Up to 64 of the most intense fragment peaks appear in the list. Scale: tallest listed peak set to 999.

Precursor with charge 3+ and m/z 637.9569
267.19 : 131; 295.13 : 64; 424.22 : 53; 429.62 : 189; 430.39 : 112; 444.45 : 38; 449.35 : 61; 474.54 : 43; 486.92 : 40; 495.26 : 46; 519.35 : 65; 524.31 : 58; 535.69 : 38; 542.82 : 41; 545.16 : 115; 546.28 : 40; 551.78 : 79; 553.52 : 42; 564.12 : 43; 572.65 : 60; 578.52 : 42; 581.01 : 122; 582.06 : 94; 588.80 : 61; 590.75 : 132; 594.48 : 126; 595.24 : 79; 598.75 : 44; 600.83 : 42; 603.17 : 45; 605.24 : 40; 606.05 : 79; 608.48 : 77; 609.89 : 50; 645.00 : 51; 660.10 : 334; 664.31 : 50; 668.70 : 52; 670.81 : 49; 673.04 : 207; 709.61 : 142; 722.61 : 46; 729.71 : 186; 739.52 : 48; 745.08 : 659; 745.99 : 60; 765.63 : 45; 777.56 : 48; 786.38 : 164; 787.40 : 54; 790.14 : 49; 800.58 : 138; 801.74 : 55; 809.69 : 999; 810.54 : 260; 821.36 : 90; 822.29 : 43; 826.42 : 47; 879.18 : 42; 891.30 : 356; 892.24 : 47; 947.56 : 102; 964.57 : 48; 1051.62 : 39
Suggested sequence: MYEAVYAHPDGESTVSR
ID confidence: 0.99
PTMs: none
Molecular formula: C82H122N22O29S
Share of listed intensity explained: 46%
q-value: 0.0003
Neutral mass: 1910.849 Da
Assigned peaks: [(809.69, "y15++"), (745.08, "y14++"), (891.30, "y16++"), (660.10, "y12++"), (709.61, "y13++"), (800.58, "y15-H2O++"), (267.19, "a2"), (594.48, "y16+++ or b5"), (947.56, "y9"), (295.13, "b2"), (424.22, "b3"), (495.26, "b4"), (542.82, "y10++")]

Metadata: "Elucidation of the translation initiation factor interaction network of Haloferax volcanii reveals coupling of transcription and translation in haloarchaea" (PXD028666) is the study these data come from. The sample under study is from Haloferax volcanii. Sample conditions: material: cytoplasmic extract, nickel affinity eluate; extract: His6-tag co-affinity isolation, tryptic digest. Protease for the digest: trypsin. The instrument was LTQ Orbitrap Velos, and the fragmentation method was CID. Fragment tolerance: 0.5 m/z.